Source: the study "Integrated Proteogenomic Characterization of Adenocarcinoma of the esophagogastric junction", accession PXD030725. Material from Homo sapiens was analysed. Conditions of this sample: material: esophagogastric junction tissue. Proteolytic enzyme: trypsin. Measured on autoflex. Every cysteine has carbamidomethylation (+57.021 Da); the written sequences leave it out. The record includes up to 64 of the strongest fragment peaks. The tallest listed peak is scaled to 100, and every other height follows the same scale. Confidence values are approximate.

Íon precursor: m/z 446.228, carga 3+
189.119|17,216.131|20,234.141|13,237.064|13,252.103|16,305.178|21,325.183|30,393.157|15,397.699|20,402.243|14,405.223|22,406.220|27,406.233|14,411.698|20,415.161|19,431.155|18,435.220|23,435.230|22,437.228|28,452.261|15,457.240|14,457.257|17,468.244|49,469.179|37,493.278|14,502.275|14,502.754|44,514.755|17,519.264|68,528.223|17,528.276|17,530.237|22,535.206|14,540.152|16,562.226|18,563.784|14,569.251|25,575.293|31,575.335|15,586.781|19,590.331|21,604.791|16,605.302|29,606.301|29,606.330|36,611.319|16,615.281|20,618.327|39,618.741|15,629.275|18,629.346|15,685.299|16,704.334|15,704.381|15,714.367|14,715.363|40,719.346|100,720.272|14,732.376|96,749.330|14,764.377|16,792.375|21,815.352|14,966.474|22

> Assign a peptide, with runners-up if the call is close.
HGPINVNHYASK, 99%

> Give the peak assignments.
234.141 = y(2)+ | 305.178 = y(3)+ | 468.244 = y(4)+ | 605.302 = y(5)+ | 719.346 = y(6)+ | 405.223 = b(4)+ | 519.264 = b(5)+ | 618.327 = b(6)+ | 732.376 = b(7)+ | 435.220 = b(8)++ | 216.131 = y(2)-H2O+ | 514.755 = y(9)-NH3++ | 714.367 = b(7)-H2O+ | 586.781 = b(11)-H2O++ | 704.381 = a(7)+ | 325.183 = internal PIN